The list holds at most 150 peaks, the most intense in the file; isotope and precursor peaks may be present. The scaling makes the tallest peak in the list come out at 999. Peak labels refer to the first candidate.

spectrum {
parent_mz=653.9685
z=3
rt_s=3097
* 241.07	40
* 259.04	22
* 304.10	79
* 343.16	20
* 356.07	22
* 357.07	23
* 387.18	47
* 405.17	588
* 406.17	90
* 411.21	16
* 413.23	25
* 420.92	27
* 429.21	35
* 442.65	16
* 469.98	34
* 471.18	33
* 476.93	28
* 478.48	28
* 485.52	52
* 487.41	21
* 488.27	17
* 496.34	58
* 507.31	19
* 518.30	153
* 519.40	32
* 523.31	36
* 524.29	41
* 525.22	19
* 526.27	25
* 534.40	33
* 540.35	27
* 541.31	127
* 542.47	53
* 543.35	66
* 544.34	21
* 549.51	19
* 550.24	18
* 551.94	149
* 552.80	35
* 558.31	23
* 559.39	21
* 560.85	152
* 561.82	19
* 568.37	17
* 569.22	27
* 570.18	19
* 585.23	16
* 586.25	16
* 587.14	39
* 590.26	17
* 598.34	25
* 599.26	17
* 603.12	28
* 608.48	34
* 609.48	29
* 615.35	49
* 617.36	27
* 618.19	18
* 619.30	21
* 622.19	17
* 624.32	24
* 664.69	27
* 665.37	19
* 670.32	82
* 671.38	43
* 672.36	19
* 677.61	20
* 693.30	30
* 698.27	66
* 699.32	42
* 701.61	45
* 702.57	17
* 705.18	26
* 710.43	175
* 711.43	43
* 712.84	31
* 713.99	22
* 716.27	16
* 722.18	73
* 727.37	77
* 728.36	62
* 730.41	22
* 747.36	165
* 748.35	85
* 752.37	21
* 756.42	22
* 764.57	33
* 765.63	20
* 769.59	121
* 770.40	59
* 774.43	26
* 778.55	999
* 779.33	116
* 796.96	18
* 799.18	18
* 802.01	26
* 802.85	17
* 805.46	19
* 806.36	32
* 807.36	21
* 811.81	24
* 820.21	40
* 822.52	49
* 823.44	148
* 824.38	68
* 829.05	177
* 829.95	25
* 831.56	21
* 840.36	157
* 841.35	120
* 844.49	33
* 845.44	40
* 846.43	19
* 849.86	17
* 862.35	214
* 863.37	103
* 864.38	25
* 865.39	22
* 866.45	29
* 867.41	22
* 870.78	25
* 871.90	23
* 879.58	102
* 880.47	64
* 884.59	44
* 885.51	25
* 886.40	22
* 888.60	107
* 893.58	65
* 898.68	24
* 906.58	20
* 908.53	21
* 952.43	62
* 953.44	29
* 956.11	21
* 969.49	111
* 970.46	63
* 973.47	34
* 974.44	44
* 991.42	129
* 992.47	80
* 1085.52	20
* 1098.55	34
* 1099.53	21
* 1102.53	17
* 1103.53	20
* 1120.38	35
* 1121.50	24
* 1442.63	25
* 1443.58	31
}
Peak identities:
y2 +ER 304.10
y3 +T 405.17
y4 +I 518.30
y6 +DN 747.36
y7 +D 862.35
y8 +E 991.42
y9 +E 1120.38
y9^2+ 560.85
y12^2+ +EGL 710.43
y15^2+ +NNQ 888.60
b4 413.23
b5 +Q 541.31
b6 +E 670.32
b7 +G 727.37
b8 +L 840.36
b9 +E 969.49
b10 +E 1098.55
b13 +DDN 1442.63
b14^2+ +I 778.55
b15^2+ +T 829.05
y3-H2O 387.18
y5-NH3 615.35
y9-H2O^2+ 551.94
y15-H2O^2+ 879.58
b5-NH3 524.29
b8-NH3 823.44
b14-H2O^2+ 769.59
y3 isotope 406.17
y4 isotope 519.40
b5-NH3 isotope 525.22
b5 isotope 542.47
b6 isotope 671.38
y6 isotope 748.35
b8-NH3 isotope 824.38
y7 isotope 863.37
b9 isotope 970.46
y8 isotope 992.47
b10 isotope 1099.53
y9 isotope 1121.50
Best match: AINNQEGLEEDDNITER, firm, 99%
Formula: C78H126N24O35; Theoretical neutral mass: 1958.8817 Da; Mass error: +1.0 ppm; Explained intensity: 59%; Bonds covered: 12 of 16; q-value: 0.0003; Species: Mesomycoplasma hyopneumoniae; Measured neutral mass: 1958.884 Da; Residues the ladder does not order: A1-I2, D12-N13, E16-R17

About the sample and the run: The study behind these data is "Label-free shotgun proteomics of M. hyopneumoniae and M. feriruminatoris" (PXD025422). The study's record names Mesomycoplasma hyopneumoniae 232 and Mycoplasma feriruminatoris. Experimental condition: strain: 232; material: cells; medium: Hayflick medium without glucose with 0.5% sodium pyruvate; time: 48 h growth. Protease: trypsin. The spectra come from LTQ Orbitrap Velos, and fragmentation was by CID. The fragment scans are low resolution (about ±0.5 m/z).